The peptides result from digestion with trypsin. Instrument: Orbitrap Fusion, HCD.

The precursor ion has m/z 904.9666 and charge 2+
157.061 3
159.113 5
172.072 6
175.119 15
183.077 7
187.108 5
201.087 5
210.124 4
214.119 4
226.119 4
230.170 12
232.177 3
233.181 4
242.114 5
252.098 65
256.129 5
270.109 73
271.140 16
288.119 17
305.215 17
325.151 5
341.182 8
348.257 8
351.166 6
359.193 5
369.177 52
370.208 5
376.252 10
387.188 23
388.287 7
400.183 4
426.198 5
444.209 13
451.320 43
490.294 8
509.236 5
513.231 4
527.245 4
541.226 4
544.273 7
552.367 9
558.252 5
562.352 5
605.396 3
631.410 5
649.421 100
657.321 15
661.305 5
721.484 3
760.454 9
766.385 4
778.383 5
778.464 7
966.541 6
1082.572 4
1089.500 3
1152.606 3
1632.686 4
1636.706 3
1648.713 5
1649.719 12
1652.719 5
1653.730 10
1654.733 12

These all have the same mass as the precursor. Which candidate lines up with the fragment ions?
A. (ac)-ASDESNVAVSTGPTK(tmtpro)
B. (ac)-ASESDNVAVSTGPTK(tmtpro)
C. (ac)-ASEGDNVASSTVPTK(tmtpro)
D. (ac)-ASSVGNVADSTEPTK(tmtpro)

(ac)-ASSVGNVADSTEPTK(tmtpro), labeled D. The b and y ions that match come to 4 for A, 4 for B, 4 for C and 12 for D.

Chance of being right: 99%
Fragment annotation:
internal-SV-CO: 159.113
internal-GN: 172.072
b2-H2O+: 183.077
internal-SV: 187.108
b2+: 201.087
internal-NV: 214.119
b3-H2O+: 270.109
internal-VGN: 271.140
b3+: 288.119
cleaved tag: 305.215
a4+: 359.193
b4-H2O+: 369.177
internal-VGNV: 370.208
b4+: 387.188
internal-NVAD: 400.183
b5-H2O+: 426.198
b5+: 444.209
y1+: 451.320
b6-NH3+: 541.226
y2+: 552.367
b6+: 558.252
y3-H2O+: 631.410
y3+: 649.421
b7+: 657.321
y4-H2O+: 760.454
y4+: 778.464
y6+: 966.541
y8+: 1152.606